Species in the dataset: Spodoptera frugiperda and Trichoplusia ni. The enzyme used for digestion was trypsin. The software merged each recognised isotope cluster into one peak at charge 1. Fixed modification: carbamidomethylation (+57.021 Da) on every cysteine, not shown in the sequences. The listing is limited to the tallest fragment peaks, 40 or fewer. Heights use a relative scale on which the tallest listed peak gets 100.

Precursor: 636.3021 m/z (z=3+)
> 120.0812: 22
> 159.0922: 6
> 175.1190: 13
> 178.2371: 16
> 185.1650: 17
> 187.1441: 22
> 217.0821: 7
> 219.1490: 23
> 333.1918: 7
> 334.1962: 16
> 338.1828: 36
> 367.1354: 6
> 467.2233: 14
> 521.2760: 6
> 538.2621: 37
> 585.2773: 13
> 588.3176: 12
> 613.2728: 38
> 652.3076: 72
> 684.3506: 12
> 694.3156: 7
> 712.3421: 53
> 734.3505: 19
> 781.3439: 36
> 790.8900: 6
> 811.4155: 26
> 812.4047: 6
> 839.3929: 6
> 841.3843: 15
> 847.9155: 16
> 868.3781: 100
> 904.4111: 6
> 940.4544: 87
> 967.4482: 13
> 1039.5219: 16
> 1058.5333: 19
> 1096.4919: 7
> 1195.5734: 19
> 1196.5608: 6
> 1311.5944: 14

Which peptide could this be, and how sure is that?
{"VFNDHVVEVSENAEYR": "99%"}

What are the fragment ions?
mz,ion
120.0812,immonium F
175.1190,y1
217.0821,internal SE
219.1490,a2
333.1918,a3
338.1828,y2
367.1354,internal NDH
467.2233,y3
538.2621,y4
585.2773,a5
613.2728,b5
652.3076,y5
684.3506,a6
712.3421,b6
781.3439,y6
811.4155,b7
868.3781,y7
904.4111,y15++
940.4544,b8
967.4482,y8
1039.5219,b9
1096.4919,y9

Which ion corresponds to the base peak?
The annotation at m/z 868.3781 is y7, which stands for the last 7 residues (SENAEYR), charge 1+.

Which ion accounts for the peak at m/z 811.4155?
It is b7 at m/z 811.4155: the first 7 residues (VFNDHVV), charge 1+.